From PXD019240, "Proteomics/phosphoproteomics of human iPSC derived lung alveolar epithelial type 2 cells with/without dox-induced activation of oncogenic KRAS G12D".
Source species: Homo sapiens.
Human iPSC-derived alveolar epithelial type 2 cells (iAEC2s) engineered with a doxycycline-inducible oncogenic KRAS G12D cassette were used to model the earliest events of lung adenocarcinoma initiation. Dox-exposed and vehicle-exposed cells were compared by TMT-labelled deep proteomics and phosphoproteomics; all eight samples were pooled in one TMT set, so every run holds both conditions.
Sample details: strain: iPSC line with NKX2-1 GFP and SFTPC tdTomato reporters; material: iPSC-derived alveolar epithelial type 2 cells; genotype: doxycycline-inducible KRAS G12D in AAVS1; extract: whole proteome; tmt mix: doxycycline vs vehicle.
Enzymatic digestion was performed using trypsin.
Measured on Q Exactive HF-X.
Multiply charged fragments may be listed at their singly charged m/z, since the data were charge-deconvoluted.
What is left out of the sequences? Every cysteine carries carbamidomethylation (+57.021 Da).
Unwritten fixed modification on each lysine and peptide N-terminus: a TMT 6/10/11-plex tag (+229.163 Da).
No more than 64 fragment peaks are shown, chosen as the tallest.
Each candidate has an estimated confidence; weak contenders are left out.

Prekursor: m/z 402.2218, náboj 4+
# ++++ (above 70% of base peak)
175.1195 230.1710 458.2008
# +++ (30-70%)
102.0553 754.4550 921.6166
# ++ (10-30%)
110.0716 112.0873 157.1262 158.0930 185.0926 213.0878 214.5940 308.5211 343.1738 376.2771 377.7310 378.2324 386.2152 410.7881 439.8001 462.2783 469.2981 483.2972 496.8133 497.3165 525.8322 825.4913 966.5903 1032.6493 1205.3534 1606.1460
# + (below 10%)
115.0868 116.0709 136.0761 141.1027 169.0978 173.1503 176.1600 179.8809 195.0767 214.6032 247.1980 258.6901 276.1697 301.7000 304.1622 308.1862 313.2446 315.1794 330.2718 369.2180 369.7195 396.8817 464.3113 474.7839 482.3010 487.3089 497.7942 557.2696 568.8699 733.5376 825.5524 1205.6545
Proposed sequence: RRPDAPAPDPER, firm
Modified residues: only the fixed ones
Formula: C65[13C]4H113N22[15N]O21
Mass error: -0.3 ppm
Bonds covered: 6 of 11
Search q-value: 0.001
Ions assigned:
230.1710 cleaved tag
175.1195 y(1)+
754.4550 b(4)+
102.0553 Imm-E
377.7310 b(4)++
825.4913 b(5)+
158.0930 y(1)-NH3+
112.0873 Imm-R-NH3
1205.6545 b(9)+
369.2180 b(4)-NH3++
304.1622 y(2)+
308.1862 b(6)+++